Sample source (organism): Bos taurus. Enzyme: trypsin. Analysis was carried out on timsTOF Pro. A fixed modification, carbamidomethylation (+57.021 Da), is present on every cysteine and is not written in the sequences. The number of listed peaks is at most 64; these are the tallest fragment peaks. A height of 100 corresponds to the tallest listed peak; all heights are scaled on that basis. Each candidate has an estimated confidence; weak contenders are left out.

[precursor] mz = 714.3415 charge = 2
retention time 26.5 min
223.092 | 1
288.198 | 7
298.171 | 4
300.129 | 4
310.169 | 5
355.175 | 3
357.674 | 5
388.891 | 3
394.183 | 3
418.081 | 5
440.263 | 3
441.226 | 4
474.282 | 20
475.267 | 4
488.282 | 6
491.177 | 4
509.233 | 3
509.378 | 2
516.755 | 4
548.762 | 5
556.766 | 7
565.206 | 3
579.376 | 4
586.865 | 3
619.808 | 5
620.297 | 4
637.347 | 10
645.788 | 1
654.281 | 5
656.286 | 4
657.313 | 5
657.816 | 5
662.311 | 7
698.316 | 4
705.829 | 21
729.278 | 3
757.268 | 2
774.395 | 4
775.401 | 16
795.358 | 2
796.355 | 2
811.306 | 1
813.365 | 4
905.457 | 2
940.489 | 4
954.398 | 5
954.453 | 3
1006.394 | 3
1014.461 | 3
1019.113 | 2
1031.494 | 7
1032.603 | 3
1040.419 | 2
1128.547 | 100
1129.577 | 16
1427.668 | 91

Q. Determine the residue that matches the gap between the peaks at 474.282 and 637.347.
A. The spacing comes out at 163.065. That corresponds to tyrosine (Y), residue mass 163.063.

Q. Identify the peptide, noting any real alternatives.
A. NGQPQEHYWLR
Match confidence: high

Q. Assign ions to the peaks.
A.
y_2: 288.198
b_3: 300.129
y_3: 474.282
y_9-H2O 2+: 619.808
y_9-NH3 2+: 620.297
y_4: 637.347
b_6: 654.281
y_10 2+: 657.313
y_10 2+ iso1: 657.816
precursor-NH3 2+: 705.829
y_5: 774.395
b_8: 954.398
y_7-NH3: 1014.461
y_7: 1031.494
y_8: 1128.547
precursor: 1427.668